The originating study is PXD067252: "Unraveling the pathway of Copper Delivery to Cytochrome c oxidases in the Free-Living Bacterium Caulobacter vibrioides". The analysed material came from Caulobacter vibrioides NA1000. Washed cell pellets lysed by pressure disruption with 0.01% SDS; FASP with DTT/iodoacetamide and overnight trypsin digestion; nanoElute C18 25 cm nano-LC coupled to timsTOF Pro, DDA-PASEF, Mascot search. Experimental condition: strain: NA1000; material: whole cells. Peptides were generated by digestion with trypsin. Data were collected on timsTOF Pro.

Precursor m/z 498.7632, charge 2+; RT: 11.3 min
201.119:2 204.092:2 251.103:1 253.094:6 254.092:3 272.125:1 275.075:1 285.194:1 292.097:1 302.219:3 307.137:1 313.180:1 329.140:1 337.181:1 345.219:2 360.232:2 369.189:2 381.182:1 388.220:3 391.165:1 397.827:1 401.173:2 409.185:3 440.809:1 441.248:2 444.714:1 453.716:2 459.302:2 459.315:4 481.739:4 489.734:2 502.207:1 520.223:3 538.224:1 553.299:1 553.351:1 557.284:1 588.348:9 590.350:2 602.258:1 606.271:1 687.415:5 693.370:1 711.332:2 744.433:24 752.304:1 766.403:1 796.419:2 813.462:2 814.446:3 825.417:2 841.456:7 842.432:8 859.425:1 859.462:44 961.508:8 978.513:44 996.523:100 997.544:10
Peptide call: HN(+0.98)GVEVGKR (confidence 99%)
Modified residues: deamidation on N2
Monoisotopic mass: 995.5148 Da
Cleavages seen: 6 of 8
Protein: DUF1993 domain-containing protein (CCNA_03769, A0A0H3CD32)
Stretches of unproven order: G7-R9
Fragment annotation:
m/z 253.094: b2
m/z 272.125: internal N(+0.98)GV
m/z 285.194: internal VGK
m/z 360.232: y3
m/z 391.165: b4-H2O
m/z 409.185: b4
m/z 459.302: y4
m/z 520.223: b5-H2O
m/z 538.224: b5
m/z 588.348: y5
m/z 687.415: y6
m/z 744.433: y7
m/z 841.456: y8-H2O
m/z 842.432: y8-NH3
m/z 859.462: y8
m/z 996.523: precursor